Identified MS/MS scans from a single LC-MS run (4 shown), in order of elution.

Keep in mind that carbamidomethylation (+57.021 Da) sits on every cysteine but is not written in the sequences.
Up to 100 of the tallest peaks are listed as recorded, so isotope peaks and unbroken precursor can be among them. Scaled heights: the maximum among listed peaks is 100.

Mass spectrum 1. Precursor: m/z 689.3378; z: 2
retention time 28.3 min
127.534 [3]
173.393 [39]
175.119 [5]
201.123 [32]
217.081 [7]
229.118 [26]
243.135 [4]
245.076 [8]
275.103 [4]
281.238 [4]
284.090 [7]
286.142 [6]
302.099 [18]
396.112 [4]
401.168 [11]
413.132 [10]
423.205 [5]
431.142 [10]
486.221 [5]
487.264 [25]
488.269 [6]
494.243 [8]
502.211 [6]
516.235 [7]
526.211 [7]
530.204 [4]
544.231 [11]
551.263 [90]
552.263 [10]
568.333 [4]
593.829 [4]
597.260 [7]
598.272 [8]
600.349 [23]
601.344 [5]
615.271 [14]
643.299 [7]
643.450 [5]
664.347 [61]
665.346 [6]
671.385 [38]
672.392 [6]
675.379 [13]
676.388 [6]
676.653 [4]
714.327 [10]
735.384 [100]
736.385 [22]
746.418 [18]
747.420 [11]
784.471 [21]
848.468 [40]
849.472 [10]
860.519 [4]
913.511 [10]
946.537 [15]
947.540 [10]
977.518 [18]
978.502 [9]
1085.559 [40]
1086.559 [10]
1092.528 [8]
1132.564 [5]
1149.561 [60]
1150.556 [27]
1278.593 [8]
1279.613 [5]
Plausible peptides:
- VEGDELAIGAM(ox)TR - 0.99
Calculated monoisotopic mass: 1376.6606 Da; Explained intensity: 77%; Backbone bonds with an ion: 11 of 12
Peak identities: y7 735.384; y5 551.263; y6 664.347; y11 1149.561; y8 848.468; y11-CH4SO 1085.559; y7-CH4SO 671.385; a2 201.123; y11 M+1 1150.556; b2 229.118; y5-CH4SO 487.264; y6-CH4SO 600.349; y7 M+1 736.385; y8-CH4SO 784.471; internal EGD 302.099; y9 977.518; b4 401.168; y5 M+1 552.263; y9-CH4SO 913.511; y8 M+1 849.472; y11-CH4SO M+1 1086.559; internal EGDE 431.142; b7 714.327; y10 1092.528; y4 494.243; internal DE 245.076; y12 1278.593; internal EGD-H2O 284.090; b6 643.299; internal DE-CO 217.081; y6 M+1 665.346; b3 286.142; y5-CH4SO M+1 488.269; y7-CH4SO M+1 672.392; y3 423.205; y1 175.119; b5 530.204; internal EL 243.135

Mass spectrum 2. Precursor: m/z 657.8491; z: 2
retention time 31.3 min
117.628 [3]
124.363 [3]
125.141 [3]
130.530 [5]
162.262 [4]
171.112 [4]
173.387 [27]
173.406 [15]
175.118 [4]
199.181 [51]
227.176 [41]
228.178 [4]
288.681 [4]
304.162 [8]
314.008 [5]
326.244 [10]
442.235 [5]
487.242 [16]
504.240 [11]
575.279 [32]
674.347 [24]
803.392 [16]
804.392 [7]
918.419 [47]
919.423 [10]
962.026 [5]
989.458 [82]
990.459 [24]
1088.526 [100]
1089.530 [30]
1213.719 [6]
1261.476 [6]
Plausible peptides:
- LIVADEVAAEER - 0.99
Calculated monoisotopic mass: 1313.6827 Da; Explained intensity: 82%; Backbone bonds with an ion: 9 of 11
Peak identities: y10 1088.526; y9 989.458; a2 199.181; y8 918.419; b2 227.176; y5 575.279; y10 M+1 1089.530; y9 M+1 990.459; y6 674.347; y7 803.392; y4 504.240; y8 M+1 919.423; b3 326.244; y2 304.162; y7 M+1 804.392; y1 175.118; b2 M+1 228.178; internal VA 171.112

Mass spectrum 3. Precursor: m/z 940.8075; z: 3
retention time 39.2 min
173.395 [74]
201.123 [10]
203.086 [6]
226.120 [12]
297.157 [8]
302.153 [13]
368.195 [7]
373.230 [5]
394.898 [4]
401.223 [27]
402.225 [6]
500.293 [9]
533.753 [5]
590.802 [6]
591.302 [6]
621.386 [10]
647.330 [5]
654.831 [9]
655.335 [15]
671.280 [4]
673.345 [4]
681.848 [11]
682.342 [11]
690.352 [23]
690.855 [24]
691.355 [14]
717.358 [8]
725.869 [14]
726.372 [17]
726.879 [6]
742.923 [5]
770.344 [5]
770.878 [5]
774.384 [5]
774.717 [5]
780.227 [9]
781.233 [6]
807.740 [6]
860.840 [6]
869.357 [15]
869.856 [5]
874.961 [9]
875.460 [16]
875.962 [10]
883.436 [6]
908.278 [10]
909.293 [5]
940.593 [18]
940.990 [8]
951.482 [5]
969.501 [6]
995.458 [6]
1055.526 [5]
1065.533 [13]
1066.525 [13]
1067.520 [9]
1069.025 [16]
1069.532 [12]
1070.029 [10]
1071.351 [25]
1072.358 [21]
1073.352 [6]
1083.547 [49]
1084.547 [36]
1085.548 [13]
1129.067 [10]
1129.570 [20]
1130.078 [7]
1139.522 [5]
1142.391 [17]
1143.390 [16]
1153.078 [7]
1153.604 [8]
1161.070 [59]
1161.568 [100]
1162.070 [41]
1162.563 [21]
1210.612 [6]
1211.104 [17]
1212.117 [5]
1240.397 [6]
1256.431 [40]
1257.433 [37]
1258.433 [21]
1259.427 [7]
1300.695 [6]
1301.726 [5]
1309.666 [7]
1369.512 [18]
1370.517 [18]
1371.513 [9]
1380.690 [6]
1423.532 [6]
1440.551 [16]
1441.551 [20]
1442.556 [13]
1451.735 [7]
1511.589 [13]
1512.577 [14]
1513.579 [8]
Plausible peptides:
- AMVVVPSPM(ox)GGDYTVYSSTQIPHVLR - 0.90
Calculated monoisotopic mass: 2819.3986 Da; Explained intensity: 30%; Backbone bonds with an ion: 7 of 25
Peak identities: y21 2+ M+1 1161.568; y21 2+ 1161.070; y21 2+ M+2 1162.070; b4 401.223; y21 2+ M+3 1162.563; y21-CH4SO 2+ M+1 1129.570; y22 2+ M+1 1211.104; y19 2+ 1069.025; b3 302.153; y19 2+ M+1 1069.532; y5 621.386; y21-CH4SO 2+ 1129.067; y19 2+ M+2 1070.029; b5 500.293; y21-CH4SO 2+ M+2 1130.078; y24 2+ 1309.666; b4 M+1 402.225; y22 2+ 1210.612; y11 1300.695; b2 203.086; b12-H2O 1139.522; a4 373.230

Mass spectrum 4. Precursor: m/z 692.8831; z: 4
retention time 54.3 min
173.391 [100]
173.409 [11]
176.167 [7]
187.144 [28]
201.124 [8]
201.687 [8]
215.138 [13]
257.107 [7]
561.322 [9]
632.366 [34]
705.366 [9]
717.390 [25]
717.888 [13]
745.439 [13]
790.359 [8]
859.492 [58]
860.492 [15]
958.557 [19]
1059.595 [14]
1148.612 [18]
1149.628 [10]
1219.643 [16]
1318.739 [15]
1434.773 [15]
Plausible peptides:
- TLAAEVIAHELGLDLYTVNLATVVDK - 0.90
Calculated monoisotopic mass: 2767.5008 Da; Explained intensity: 60%; Backbone bonds with an ion: 10 of 25
Peak identities: y8 859.492; y6 632.366; a2 187.144; b14 2+ 717.390; y9 958.557; b11 1148.612; y8 M+1 860.492; b13 1318.739; y10 1059.595; b2 215.138; y7 745.439; b14 2+ M+1 717.888; y5 561.322; internal TV 201.124

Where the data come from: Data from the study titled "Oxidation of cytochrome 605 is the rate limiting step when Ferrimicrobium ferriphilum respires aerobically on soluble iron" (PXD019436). In terms of species, the sample is from Ferrimicrobium acidiphilum DSM 19497. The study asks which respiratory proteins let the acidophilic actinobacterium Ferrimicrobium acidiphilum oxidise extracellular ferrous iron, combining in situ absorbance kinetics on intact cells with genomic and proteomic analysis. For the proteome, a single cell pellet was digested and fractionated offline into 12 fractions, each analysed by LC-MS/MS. The sample: run type: fraction series; strain: DSM 19497; material: cells; fraction: basic reverse phase fraction 03. Digestion: trypsin. Instrument: Orbitrap Fusion (fragmentation by HCD).